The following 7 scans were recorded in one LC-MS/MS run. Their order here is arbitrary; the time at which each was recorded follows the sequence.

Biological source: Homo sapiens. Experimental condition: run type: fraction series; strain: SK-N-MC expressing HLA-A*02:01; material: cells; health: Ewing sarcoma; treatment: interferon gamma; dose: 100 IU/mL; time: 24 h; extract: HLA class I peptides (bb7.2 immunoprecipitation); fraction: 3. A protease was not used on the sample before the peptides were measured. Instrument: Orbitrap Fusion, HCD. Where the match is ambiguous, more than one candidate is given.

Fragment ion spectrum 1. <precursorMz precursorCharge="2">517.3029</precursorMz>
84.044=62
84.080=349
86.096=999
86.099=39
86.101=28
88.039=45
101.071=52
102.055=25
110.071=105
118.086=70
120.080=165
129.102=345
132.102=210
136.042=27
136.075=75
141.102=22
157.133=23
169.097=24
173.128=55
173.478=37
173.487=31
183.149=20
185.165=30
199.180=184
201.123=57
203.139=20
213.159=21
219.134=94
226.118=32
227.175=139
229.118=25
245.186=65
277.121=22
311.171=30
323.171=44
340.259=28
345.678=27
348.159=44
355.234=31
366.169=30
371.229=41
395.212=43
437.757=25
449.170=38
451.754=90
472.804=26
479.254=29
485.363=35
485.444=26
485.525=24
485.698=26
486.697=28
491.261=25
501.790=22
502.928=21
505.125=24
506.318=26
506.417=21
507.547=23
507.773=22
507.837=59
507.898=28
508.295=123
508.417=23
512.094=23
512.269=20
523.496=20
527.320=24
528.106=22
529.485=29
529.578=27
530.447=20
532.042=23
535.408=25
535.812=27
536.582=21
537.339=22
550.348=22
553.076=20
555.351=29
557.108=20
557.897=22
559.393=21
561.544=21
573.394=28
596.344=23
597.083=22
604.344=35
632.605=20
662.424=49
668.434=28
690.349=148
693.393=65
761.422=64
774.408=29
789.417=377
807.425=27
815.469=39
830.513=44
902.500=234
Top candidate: IIQSLLM[+15.9949]TV - 0.99
Labelled peaks: {"84.04": "immonium Q-17", "86.10": "immonium L/I", "101.07": "immonium Q", "118.09": "y1", "199.18": "a2", "201.12": "y2-18", "219.13": "y2", "227.18": "b2", "348.16": "y3-18", "355.23": "b3", "366.17": "y3", "479.25": "y4", "508.30": "prec-18^2", "537.34": "b5-18", "555.35": "b5", "668.43": "b6", "789.42": "y7-18", "807.43": "y7", "815.47": "b7", "902.50": "y8-18"}
tR = 88.3 min

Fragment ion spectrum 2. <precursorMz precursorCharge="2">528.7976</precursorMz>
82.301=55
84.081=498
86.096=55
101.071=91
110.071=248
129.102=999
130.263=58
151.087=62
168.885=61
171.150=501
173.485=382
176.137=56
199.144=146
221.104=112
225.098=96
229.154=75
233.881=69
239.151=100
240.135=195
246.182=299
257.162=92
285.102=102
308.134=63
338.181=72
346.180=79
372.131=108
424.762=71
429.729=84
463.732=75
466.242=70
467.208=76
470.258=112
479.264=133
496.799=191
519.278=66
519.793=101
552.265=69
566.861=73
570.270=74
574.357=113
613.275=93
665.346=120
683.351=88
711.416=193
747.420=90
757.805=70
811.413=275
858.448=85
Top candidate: VVM[+15.9949]HSIQKV - 0.99
Labelled peaks: {"84.08": "immonium K-17", "86.10": "immonium L/I", "101.07": "immonium Q", "110.07": "immonium H", "171.15": "a2", "199.14": "b2", "225.10": "internal HS", "229.15": "y2-17", "246.18": "y2", "257.16": "internal QK", "285.10": "internal M[+15.9949]H", "338.18": "internal HSI", "346.18": "b3", "372.13": "internal M[+15.9949]HS", "429.73": "y7^2", "466.24": "internal HSIQ", "470.26": "b8^2", "479.26": "y8^2", "496.80": "prec-64^2", "519.79": "prec-18^2", "552.27": "b5-18", "570.27": "b5", "574.36": "y5", "665.35": "b6-18", "683.35": "b6", "711.42": "y6", "747.42": "b7-64", "811.41": "b7", "858.45": "y7"}
tR = 23.6 min

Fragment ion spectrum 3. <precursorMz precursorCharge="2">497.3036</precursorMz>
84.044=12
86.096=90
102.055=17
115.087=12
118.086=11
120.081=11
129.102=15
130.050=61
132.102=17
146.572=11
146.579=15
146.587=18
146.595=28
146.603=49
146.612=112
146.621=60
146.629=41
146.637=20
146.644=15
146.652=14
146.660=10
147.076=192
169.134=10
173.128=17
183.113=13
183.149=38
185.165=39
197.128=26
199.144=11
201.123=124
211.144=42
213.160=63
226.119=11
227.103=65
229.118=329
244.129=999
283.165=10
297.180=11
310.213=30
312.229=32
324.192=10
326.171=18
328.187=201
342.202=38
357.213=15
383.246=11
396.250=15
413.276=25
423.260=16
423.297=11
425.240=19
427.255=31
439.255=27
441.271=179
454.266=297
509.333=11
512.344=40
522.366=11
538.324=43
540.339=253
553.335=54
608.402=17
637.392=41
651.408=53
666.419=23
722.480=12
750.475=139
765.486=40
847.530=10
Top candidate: VEVLVPLPQ - 0.85; alternatively VEVIVPLPQ - 0.15
The sequence fits with Ile and with Leu.
Labelled peaks (first sequence): {"84.04": "immonium E-18", "86.10": "immonium L/I", "102.06": "immonium E", "130.05": "y1-17", "147.08": "y1", "169.13": "internal VP-28", "183.15": "internal PL-28", "185.17": "internal VL-28", "197.13": "internal VP", "201.12": "a2", "211.14": "internal PL", "213.16": "internal VL", "226.12": "y2-18", "227.10": "y2-17", "229.12": "b2", "244.13": "y2", "310.21": "internal LVP", "312.23": "internal VLV", "324.19": "internal EVL-18", "328.19": "b3", "342.20": "internal EVL", "357.21": "y3", "413.28": "a4", "423.26": "b4-18", "423.30": "internal LVPL", "441.27": "b4", "454.27": "y4", "512.34": "a5", "540.34": "b5", "553.34": "y5", "637.39": "b6", "666.42": "y6", "722.48": "a7", "750.48": "b7", "765.49": "y7", "847.53": "b8"}
tR = 88.4 min

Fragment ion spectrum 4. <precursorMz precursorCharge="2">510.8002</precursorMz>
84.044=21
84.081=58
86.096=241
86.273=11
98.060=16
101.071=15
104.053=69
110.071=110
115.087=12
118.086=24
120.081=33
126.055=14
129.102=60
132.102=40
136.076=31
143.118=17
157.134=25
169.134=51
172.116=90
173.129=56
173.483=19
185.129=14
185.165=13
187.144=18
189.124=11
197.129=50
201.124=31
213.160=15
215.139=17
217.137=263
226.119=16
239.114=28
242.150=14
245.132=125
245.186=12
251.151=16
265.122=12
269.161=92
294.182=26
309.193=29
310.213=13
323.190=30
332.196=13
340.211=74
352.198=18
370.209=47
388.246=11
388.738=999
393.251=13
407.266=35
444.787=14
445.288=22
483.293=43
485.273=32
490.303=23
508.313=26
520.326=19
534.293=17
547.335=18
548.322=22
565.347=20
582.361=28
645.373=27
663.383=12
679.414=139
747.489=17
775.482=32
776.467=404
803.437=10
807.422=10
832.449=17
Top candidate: MLPPVLTHL - 0.99
Labelled peaks: {"86.10": "immonium L/I", "104.05": "immonium M", "110.07": "immonium H", "132.10": "y1", "169.13": "internal PV-28", "185.17": "internal VL-28", "187.14": "internal LT-28", "197.13": "internal PV", "213.16": "internal VL", "215.14": "internal LT", "217.14": "a2", "239.11": "internal TH", "242.15": "y4^2", "245.13": "b2", "251.15": "y2-18", "269.16": "y2", "294.18": "internal PPV", "310.21": "internal PVL", "340.21": "y6^2", "352.20": "y3-18", "370.21": "y3", "388.74": "y7^2", "407.27": "internal LPPV", "483.29": "y4", "508.31": "internal PPVLT", "548.32": "internal PVLTH", "582.36": "y5", "645.37": "internal PPVLTH", "679.41": "y6", "776.47": "y7"}
tR = 81.1 min

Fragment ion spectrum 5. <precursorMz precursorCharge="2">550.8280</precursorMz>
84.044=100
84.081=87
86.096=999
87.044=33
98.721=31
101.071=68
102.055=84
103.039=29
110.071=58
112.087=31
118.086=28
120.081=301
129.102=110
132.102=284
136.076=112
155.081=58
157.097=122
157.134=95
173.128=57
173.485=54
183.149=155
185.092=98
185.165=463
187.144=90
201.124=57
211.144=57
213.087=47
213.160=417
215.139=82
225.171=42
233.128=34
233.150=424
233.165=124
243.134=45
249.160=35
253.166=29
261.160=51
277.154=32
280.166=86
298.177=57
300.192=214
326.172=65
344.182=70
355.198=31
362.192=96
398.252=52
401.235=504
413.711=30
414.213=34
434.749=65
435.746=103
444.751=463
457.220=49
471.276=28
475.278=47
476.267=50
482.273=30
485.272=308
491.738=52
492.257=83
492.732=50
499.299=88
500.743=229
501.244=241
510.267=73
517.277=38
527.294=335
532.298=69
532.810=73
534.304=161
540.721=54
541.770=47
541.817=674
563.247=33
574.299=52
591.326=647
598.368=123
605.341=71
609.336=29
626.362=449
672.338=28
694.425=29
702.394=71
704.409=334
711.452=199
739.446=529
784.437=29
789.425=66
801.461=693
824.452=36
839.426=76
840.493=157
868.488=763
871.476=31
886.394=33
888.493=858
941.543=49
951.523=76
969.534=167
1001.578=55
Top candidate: VLSPLGPYRV - 0.99
Labelled peaks: {"86.10": "immonium L/I", "112.09": "immonium R-17", "118.09": "y1", "136.08": "immonium Y", "155.08": "internal GP", "157.10": "internal SP-28", "173.13": "internal LS-28", "183.15": "internal PL-28", "185.09": "internal SP", "185.17": "a2", "201.12": "internal LS", "211.14": "internal PL", "213.16": "b2", "280.17": "internal LSP-18", "298.18": "internal LSP", "300.19": "b3", "355.20": "internal SPLG", "401.24": "y7^2", "435.75": "y8-18^2", "444.75": "y8^2", "517.28": "y4-17", "534.30": "y4", "541.82": "prec-18^2", "574.30": "y5-17", "591.33": "y5", "704.41": "y6", "784.44": "y7-17", "801.46": "y7", "871.48": "y8-17", "888.49": "y8", "1001.58": "y9"}
Likely interfering peptide: RLQEVIETL [z=2] - y1 132.10, y2 233.15, y3 362.19, b3 398.25, y4 475.28, b4 527.29, b5 626.36, b6 739.45, b7 868.49, b8 969.53
tR = 69.5 min

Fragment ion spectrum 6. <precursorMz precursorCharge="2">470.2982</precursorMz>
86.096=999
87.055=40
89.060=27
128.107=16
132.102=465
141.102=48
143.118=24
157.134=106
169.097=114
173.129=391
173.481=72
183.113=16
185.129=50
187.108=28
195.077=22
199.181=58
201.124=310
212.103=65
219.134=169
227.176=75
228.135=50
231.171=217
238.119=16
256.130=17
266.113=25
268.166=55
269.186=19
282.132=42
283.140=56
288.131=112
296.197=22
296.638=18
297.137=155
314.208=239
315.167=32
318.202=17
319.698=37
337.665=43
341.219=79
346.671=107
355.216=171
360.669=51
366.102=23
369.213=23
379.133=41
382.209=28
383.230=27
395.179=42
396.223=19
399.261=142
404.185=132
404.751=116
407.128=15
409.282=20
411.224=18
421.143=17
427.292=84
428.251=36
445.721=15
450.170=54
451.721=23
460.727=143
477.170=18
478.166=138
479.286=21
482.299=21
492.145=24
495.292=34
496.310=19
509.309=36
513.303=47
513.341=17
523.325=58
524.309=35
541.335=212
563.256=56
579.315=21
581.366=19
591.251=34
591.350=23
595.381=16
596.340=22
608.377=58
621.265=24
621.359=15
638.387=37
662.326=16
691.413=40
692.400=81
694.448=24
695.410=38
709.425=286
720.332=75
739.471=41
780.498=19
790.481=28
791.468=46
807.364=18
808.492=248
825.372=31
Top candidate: SLLLNPAVL - 0.99
Labelled peaks: {"86.10": "immonium L/I", "87.06": "immonium N", "132.10": "y1", "141.10": "internal PA-28", "169.10": "internal PA", "173.13": "a2", "183.11": "b2-18", "199.18": "internal LL-28", "201.12": "b2", "212.10": "internal NP", "227.18": "internal LL", "228.14": "internal LN", "231.17": "y2", "268.17": "internal PAV", "283.14": "internal NPA", "296.20": "b3-18", "314.21": "b3", "341.22": "internal LLN", "382.21": "internal NPAV", "396.22": "internal LNPA", "399.26": "y4", "409.28": "b4-18", "427.29": "b4", "513.30": "y5", "513.34": "a5", "523.33": "b5-18", "524.31": "b5-17", "541.34": "b5", "621.36": "b6-17", "638.39": "b6", "691.41": "b7-18", "692.40": "b7-17", "709.43": "b7", "739.47": "y7", "780.50": "a8", "790.48": "b8-18", "791.47": "b8-17", "808.49": "b8"}
tR = 100.3 min

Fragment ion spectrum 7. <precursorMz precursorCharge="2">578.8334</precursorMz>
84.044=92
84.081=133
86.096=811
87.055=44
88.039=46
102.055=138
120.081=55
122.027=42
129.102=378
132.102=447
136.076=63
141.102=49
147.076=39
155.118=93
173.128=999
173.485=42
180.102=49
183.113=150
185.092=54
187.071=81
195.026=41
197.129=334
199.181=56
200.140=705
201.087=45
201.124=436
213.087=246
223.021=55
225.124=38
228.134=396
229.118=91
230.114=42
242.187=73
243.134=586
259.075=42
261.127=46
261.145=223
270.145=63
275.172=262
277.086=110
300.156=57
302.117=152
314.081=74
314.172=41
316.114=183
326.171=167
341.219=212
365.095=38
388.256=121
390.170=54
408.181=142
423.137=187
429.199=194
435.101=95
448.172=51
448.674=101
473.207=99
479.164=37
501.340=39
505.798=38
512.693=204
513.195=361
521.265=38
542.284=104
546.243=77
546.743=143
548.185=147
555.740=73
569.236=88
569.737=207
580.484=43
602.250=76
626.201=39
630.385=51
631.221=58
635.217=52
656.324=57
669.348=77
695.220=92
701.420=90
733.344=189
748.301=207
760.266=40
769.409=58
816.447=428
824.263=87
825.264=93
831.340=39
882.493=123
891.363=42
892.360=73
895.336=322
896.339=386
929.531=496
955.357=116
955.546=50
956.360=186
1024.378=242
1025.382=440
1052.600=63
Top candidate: NLIDAEIIKGA - 0.99
Labelled peaks: {"84.04": "immonium E-18", "84.08": "immonium K-17", "86.10": "immonium L/I", "87.06": "a1", "88.04": "immonium D", "102.06": "immonium E", "147.08": "y2", "200.14": "a2", "228.13": "b2", "275.17": "y3", "300.16": "internal IDA", "314.17": "internal AEI", "316.11": "internal DAE", "341.22": "b3", "388.26": "y4", "429.20": "internal IDAE", "501.34": "y5", "505.80": "b9^2", "630.39": "y6", "656.32": "b6", "701.42": "y7", "769.41": "b7", "816.45": "y8", "882.49": "b8", "929.53": "y9"}
tR = 71.7 min